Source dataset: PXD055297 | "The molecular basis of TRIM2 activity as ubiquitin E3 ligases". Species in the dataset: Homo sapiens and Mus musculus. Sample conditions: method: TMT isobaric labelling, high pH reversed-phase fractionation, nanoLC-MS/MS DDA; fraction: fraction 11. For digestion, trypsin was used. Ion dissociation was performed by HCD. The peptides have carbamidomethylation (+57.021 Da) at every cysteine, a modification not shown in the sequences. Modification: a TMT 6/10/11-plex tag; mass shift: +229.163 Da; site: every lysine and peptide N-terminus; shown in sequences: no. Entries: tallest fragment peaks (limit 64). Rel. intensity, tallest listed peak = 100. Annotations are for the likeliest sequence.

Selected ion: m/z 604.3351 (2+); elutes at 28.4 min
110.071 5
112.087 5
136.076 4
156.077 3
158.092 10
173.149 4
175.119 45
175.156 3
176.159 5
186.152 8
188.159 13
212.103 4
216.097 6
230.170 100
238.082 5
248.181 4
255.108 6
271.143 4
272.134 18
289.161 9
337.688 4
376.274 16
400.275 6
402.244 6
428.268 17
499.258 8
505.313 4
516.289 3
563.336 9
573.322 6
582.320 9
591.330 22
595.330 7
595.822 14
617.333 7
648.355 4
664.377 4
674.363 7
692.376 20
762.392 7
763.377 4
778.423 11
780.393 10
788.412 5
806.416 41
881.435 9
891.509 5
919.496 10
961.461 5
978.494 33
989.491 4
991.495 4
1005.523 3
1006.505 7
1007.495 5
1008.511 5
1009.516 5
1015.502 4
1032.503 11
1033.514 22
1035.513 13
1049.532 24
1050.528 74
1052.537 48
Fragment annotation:
| m/z | ion |
|---|---|
| 175.119 | y1 |
| 289.161 | y2 |
| 402.244 | y3 |
| 516.289 | y4 |
| 617.333 | y5 |
| 780.393 | y6 |
| 881.435 | y7 |
| 428.268 | b2 |
| 591.330 | b3 |
| 692.376 | b4 |
| 806.416 | b5 |
| 919.496 | b6 |
| 158.092 | y1-NH3 |
| 272.134 | y2-NH3 |
| 499.258 | y4-NH3 |
| 762.392 | y6-H2O |
| 763.377 | y6-NH3 |
| 573.322 | b3-H2O |
| 674.363 | b4-H2O |
| 788.412 | b5-H2O |
| 400.275 | a2 |
| 563.336 | a3 |
| 778.423 | a5 |
| 891.509 | a6 |
| 595.330 | precursor-H2O^2 |
| 595.822 | precursor-NH3^2 |
| 112.087 | imm(R-NH3) |
| 136.076 | imm(Y) |
| 230.170 | tag ion |
Best hit: PTYTNLNR
ID confidence: 99%
Other contenders: none
Mods: only the fixed ones; Precursor error: -0.3 ppm; Share of listed intensity explained: 53%; Bond coverage: 7 of 7